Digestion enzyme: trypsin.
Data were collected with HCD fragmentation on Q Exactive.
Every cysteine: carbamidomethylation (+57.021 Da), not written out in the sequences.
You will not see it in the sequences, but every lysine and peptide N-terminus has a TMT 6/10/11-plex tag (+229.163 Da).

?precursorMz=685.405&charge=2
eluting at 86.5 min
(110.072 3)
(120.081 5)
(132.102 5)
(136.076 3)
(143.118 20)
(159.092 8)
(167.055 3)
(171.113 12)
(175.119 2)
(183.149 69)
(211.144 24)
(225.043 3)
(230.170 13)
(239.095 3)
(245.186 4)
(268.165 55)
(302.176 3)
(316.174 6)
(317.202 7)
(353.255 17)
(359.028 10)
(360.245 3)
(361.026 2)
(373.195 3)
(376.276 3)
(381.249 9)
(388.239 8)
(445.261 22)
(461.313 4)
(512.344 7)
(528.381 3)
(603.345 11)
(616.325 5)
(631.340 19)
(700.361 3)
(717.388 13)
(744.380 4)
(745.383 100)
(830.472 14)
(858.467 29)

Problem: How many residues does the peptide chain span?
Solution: Residues: 11.

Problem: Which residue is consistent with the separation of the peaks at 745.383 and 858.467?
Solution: The step is 113.084; leucine or isoleucine (L/I) has residue mass 113.084 and matches it.

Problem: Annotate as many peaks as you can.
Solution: 132.10 = y1+ | 245.19 = y2+ | 512.34 = y5+ | 317.20 = b1+ | 388.24 = b2+ | 445.26 = b3+ | 631.34 = b4+ | 745.38 = b5+ | 858.47 = b6+ | 360.25 = a2+ | 603.35 = a4+ | 717.39 = a5+ | 830.47 = a6+ | 268.17 = PIG internal | 381.25 = IPIG internal | 159.09 = imm. W | 230.17 = intact tag

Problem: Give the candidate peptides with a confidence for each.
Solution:
* SAGWNIPIGLL: 99%

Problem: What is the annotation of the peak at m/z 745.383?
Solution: The peak at m/z 745.383 is the ion b5+, which here means the first 5 residues (SAGWN), charge 1+.